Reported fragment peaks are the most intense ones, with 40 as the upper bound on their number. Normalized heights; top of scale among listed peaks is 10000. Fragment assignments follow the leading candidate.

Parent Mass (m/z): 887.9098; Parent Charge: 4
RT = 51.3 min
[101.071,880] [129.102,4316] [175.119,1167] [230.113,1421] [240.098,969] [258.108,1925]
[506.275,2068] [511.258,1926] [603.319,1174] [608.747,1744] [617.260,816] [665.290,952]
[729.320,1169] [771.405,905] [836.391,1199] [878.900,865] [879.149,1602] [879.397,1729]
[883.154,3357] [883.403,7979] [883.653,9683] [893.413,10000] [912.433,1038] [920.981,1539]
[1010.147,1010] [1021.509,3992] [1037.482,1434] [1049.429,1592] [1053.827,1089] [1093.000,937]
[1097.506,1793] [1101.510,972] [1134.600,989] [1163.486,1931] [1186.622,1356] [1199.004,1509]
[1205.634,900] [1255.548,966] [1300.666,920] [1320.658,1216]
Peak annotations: 175.119 [y1 +R], 506.275 [y4 +SLM], 836.391 [y7 +TND], 893.413 [y8 +G], 1021.509 [y9 +K], 511.258 [y9^2], 1134.600 [y10 +L], 1205.634 [y11 +A], 603.319 [y11^2], 1320.658 [y12 +D], 912.433 [y16^2], 1037.482 [y18^2 +SY], 1101.510 [y19^2 +Q], 1010.147 [y25^3], 1053.827 [y26^3 +M], 1097.506 [y27^3 +M], 258.108 [b2 +QE], 617.260 [b9^2], 1093.000 [y19-17^2], 240.098 [b2-18], 608.747 [b9-17^2], 665.290 [b10-17^2], 729.320 [b11-17^2], 1049.429 [b16-17^2], 1163.486 [b18-17^2], 1199.004 [b19-17^2], 1255.548 [b20-17^2], 101.071 [a1], 230.113 [a2], 883.154 [parent-18^4], 883.403 [parent-17^4], 883.653 [parent-17^4 iso1]
First choice: QEMMEYRHQIQSYTC[+57.0215]EIDALKGTNDSLMR at M+1
Posterior probability: 99%
Other possibilities: -
Modifications: carbamidomethylation on C15; Molecular formula: C147H235N43O51S4; Calculated monoisotopic mass: 3546.6000 Da; Matched intensity: 84%; Bond coverage: 15 of 28; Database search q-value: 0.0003; Source protein: Desmin (DES, P17661); Location: 319-347

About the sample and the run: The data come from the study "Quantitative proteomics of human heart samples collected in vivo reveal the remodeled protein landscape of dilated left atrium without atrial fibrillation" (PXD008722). Sampled organism(s): Homo sapiens. Sample details: material: right atrium biopsy; clinical group: mitral valve regurgitation; fraction: 10. The digestion used trypsin. Mass spectrometer: Q Exactive. Fragmentation method: HCD.